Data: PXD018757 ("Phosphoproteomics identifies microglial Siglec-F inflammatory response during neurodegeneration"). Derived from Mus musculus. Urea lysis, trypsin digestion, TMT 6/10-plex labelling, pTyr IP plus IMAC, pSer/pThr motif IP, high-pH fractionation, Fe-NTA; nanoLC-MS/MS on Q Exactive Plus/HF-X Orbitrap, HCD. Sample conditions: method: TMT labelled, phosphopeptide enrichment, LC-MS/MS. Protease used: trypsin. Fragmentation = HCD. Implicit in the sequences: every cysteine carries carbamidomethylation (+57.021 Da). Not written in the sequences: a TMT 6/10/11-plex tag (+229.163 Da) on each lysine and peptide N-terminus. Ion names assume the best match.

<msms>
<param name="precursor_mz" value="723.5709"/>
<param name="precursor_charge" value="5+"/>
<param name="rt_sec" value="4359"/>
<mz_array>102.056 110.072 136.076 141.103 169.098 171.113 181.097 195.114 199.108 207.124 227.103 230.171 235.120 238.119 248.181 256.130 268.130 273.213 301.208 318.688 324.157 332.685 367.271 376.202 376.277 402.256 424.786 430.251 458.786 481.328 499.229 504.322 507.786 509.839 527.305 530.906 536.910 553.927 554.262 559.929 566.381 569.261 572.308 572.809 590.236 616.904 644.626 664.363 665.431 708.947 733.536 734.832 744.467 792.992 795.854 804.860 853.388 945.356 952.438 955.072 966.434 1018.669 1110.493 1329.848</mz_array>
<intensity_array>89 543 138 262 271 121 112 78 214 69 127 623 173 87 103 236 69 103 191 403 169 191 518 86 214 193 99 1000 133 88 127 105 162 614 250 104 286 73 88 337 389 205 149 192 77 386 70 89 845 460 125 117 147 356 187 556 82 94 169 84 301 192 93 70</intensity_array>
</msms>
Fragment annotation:
376.277 → y_1
733.536 → y_2
367.271 → y_2^2
424.786 → y_3^2
481.328 → y_4^2
1018.669 → y_5
509.839 → y_5^2
566.381 → y_6^2
616.904 → y_7^2
1329.848 → y_8
665.431 → y_8^2
708.947 → y_9^2
744.467 → y_10^2
792.992 → y_11^2
301.208 → b_1
430.251 → b_2
527.305 → b_3
664.363 → b_4
332.685 → b_4^2
376.202 → b_5^2
1110.493 → b_8
734.832 → b_11^2
804.860 → b_13-H3PO4^2
853.388 → b_14-H3PO4^2
966.434 → b_16-H3PO4^2
273.213 → a_1
402.256 → a_2
141.103 → int. PA-CO
169.098 → int. PA
171.113 → int. IG
181.097 → int. PT-H2O
195.114 → int. PP
199.108 → int. PT
207.124 → int. PH-CO
227.103 → int. EP
235.120 → int. PH
238.119 → int. PAS-H2O
256.130 → int. PAS
324.157 → int. PPE
102.056 → E immonium
110.072 → H immonium
230.171 → intact tag
Interpretation: AEPHSEDDSRDAS(+79.97)PPEPASPTIGLDKK
Chance of being right: 95%
PTMs: phosphorylation on S13
Elemental formula: C143[13C]12H249N37[15N]3O56P
Calculated mass: 3612.7917 Da
Share of listed intensity explained: 77%
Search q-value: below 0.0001
Protein match: Sterile alpha motif domain-containing protein 14 (Samd14, Q8K070)
Organism: Mus musculus